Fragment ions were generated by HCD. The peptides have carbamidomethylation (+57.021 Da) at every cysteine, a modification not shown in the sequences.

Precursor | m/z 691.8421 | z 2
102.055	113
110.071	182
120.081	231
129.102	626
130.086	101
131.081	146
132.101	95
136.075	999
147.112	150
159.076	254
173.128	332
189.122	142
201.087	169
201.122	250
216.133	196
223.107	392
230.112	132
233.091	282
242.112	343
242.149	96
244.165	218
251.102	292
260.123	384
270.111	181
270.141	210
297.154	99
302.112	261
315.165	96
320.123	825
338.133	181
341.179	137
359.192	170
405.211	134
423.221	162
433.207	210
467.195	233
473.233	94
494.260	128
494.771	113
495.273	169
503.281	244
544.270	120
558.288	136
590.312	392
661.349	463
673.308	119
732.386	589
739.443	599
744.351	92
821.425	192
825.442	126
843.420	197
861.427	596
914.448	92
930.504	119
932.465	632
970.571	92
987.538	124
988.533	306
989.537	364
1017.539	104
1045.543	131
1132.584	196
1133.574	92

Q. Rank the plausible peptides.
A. YSSLAEAASKADGL [0.99]

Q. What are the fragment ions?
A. 102.055 -> immonium E, 131.081 -> internal AS-CO, 132.101 -> y1, 136.075 -> immonium Y, 159.076 -> internal AS, 173.128 -> internal SL-CO, 189.122 -> y2, 201.087 -> internal AE, 201.122 -> internal SL, 216.133 -> internal SK, 223.107 -> a2, 230.112 -> internal AAS, 233.091 -> b2-H2O, 251.102 -> b2, 315.165 -> internal KAD, 320.123 -> b3-H2O, 338.133 -> b3, 359.192 -> internal SSLA, 433.207 -> b4-H2O, 503.281 -> y5, 590.312 -> y6, 661.349 -> y7, 732.386 -> y8, 843.420 -> y9-H2O, 861.427 -> y9, 914.448 -> y10-H2O, 932.465 -> y10, 1045.543 -> y11, 1132.584 -> y12

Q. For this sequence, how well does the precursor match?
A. The deviation from the calculated m/z of 691.8435 is -2.1 ppm.